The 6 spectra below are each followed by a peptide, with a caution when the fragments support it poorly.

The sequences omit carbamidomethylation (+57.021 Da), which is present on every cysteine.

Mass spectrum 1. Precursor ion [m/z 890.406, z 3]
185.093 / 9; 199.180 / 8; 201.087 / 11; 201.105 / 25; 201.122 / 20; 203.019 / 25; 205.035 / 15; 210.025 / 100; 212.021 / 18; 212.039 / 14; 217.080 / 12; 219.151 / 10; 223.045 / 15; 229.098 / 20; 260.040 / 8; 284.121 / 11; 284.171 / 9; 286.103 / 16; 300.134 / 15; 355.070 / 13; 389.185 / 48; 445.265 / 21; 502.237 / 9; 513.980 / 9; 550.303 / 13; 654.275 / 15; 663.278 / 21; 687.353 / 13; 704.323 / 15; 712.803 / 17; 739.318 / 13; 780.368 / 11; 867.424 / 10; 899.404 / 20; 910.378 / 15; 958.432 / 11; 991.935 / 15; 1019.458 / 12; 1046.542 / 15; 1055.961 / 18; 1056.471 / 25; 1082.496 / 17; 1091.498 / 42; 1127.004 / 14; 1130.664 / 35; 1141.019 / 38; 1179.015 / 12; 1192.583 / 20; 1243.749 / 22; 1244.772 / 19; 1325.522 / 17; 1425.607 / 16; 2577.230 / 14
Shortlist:
  AVEIHHGWYVPDAAAAAPSEAVPMAA plus a calcium ion in place of two protons (+37.947 Da), site not determined [0.40]
Precursor neutral mass: 2668.196 Da
Interpreted peaks:
ion	m/z
y4+	389.185
b5+	550.303
b6+	687.353
b10+	1192.583
b17++	899.404
b20++	1055.961
b21++	1091.498
b22++	1141.019
b12-H2O++	712.803
b21-H2O++	1082.496
b20++ M+1	1056.471

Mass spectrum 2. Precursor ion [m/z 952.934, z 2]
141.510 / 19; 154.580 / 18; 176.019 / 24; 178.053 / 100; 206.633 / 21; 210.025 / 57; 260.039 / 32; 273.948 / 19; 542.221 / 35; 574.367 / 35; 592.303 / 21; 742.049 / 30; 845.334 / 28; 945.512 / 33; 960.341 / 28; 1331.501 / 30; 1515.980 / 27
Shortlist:
  GLAYDTSDDQQDITRGK plus a sodium ion in place of a proton (+21.982 Da), site not determined [0.40]
Precursor neutral mass: 1903.853 Da
Interpreted peaks:
ion	m/z
y5+	574.367
y8+	945.512
b5+	542.221
b8+	845.334
b12+	1331.501

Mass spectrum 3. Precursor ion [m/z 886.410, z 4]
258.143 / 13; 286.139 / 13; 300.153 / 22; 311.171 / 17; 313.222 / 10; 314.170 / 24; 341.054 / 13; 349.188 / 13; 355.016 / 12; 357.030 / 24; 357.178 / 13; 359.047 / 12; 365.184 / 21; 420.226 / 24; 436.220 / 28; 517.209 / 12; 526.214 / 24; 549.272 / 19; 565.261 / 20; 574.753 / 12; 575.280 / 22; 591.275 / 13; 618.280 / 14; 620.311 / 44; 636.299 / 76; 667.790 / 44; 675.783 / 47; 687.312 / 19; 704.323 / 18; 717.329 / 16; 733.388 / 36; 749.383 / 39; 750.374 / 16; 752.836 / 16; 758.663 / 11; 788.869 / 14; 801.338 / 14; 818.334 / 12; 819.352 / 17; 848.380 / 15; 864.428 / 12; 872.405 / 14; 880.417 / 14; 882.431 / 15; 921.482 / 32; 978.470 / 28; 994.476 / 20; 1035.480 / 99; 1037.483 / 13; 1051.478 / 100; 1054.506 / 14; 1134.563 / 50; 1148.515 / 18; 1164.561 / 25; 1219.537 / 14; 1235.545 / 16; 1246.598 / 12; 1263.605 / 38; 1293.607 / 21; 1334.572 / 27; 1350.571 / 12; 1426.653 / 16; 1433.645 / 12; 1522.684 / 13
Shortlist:
  M[+15.9949]SKEVEDSELADVAAVSAGNNDEIGNMIAEAMSK via the M+1 peak [0.65]
  MSKEVEDSELADVAAVSAGNNDEIGNM[+15.9949]IAEAMSK via the M+1 peak [0.20]
Positional isomers that this scan does not fully resolve.
Precursor neutral mass: 3541.611 Da (M+1 peak)
Interpreted peaks (best match):
ion	m/z
y3+	365.184
y4+	436.220
y5+	565.261
y6+	636.299
y7+	749.383
y8+	880.417
y9+	994.476
y10+	1051.478
y11+	1164.561
y12+	1293.607
y14+	1522.684
b5+	591.275
b9++	526.214
b11+	1235.545
b11++	618.280
b12+	1350.571
b12++	675.783
y14-H2O++	752.836
b7-NH3+	818.334
b9-H2O++	517.209
internal AVS	258.143
internal ADV	286.139
internal LAD	300.153
internal ELA	314.170
internal ADVA	357.178

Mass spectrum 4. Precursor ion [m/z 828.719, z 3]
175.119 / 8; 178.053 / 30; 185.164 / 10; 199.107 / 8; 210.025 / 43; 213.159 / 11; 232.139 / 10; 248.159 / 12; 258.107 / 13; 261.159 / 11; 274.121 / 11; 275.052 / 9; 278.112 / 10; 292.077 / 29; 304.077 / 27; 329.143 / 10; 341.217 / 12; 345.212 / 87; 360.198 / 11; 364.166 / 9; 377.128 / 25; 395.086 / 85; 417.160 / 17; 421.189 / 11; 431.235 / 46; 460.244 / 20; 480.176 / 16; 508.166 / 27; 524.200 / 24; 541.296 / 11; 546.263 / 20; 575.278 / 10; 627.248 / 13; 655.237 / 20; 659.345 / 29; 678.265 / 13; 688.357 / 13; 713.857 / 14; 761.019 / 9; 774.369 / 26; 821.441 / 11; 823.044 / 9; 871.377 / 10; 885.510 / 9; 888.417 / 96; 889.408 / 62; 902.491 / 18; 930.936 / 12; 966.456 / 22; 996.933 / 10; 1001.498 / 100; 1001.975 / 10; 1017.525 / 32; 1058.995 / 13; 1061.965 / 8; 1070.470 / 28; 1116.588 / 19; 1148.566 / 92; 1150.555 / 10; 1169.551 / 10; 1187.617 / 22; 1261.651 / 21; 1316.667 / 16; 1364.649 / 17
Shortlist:
  FGYNAATGKYEDLMAAGIIDPTK with a calcium ion in place of two protons (+37.947 Da); the site is not settled [0.40]
Precursor neutral mass: 2483.135 Da
Interpreted peaks:
ion	m/z
y2+	248.159
y3+	345.212
y4+	460.244
y9+	885.510
y17++	930.936
y18++	966.456
y19++	1001.975
y20++	1058.995
b12++	678.265
b20++	1070.470
b20-NH3++	1061.965
p-NH3+++	823.044

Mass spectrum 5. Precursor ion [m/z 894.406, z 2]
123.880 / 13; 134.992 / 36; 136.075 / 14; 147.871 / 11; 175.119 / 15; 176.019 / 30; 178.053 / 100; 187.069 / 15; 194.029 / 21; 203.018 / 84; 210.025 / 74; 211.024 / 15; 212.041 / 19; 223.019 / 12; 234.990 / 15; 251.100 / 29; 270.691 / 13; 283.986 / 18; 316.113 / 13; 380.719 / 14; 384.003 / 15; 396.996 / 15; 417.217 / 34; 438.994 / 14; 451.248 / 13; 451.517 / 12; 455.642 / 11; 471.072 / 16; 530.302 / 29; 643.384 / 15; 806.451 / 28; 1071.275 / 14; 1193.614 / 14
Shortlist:
  DYGEESNWYLLQNR via the M+1 peak [0.90]
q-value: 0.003
Precursor neutral mass: 1786.797 Da (M+1 peak)
Residues the ladder does not order: D1-E5, S6-W8, Q12-N13
Interpreted peaks:
ion	m/z
y1+	175.119
y3+	417.217
y4+	530.302
y5+	643.384
y6+	806.451
y9+	1193.614
a2+	251.100
internal GEE	316.113
immonium Y	136.075

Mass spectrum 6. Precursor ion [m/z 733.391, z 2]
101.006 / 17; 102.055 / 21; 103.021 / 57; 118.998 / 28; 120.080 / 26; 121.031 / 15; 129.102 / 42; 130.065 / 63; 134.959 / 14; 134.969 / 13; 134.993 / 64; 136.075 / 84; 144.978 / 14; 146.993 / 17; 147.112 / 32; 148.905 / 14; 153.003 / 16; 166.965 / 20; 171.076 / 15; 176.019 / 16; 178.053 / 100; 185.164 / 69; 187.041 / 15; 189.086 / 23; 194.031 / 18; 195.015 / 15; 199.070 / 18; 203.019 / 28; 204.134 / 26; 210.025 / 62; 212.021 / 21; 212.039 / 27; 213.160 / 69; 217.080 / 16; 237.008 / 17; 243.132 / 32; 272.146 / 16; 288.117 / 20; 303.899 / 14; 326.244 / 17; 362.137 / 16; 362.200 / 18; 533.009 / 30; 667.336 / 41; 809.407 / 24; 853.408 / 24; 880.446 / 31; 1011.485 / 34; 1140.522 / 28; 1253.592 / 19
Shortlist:
  IVLEMAGVENALGK, carrying a sodium ion in place of a proton (+21.982 Da) at an undetermined site [0.90]
Precursor neutral mass: 1464.767 Da
Interpreted peaks:
ion	m/z
y1+	147.112
y2+	204.134
y8+	809.407
y9+	880.446
y10+	1011.485
y11+	1140.522
y12+	1253.592
b2+	213.160
b3+	326.244
y1-H2O+	129.102
a2+	185.164
immonium E	102.055

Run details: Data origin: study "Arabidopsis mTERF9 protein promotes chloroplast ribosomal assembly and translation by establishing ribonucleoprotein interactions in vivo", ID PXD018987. The biological source of the sample is Arabidopsis thaliana. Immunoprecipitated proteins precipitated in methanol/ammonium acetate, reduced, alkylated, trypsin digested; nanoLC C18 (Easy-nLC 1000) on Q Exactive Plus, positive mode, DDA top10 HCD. Protein cleavage by trypsin.